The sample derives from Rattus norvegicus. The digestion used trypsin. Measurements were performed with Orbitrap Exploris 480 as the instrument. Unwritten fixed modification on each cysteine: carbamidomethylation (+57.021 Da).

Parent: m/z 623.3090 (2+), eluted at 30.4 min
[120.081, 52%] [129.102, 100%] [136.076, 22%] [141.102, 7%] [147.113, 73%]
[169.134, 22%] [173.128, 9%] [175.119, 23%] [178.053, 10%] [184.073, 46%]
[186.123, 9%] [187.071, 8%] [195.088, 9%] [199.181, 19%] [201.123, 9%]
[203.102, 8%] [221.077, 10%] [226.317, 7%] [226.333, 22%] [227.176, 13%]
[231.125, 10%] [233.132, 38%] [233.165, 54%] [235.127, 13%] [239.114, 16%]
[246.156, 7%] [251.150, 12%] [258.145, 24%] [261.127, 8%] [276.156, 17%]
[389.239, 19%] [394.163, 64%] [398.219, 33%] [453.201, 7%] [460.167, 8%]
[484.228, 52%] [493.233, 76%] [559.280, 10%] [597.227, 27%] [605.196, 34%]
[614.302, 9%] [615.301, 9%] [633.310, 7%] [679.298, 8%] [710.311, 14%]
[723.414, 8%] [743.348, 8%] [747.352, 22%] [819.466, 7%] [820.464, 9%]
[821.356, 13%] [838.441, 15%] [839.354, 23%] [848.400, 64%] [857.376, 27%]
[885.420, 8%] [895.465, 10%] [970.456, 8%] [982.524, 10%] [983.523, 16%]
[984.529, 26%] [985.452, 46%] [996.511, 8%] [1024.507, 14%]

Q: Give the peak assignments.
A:
y(1) +K	147.113
y(2) +E	276.156
y(3) +L	389.239
y(5) +ED	633.310
y(6) +N	747.352
y(7) +T	848.400
y(8) +H	985.452
y(8)++	493.233
b(3) +FIH	398.219
b(7)	857.376
b(8) +L	970.456
y(1)-H2O	129.102
y(2)-H2O	258.145
y(5)-H2O	615.301
y(8)-H2O++	484.228
a(2)	233.165
precursor-H2O++	614.302
internal HT	239.114
internal IH	251.150
internal TNED	460.167
imm(F)	120.081

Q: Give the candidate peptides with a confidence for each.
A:
  FIHTNEDLEK (confident)

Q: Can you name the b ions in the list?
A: b3, b7 and b8.

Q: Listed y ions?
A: y1, y2, y3, y5, y6, y7 and y8.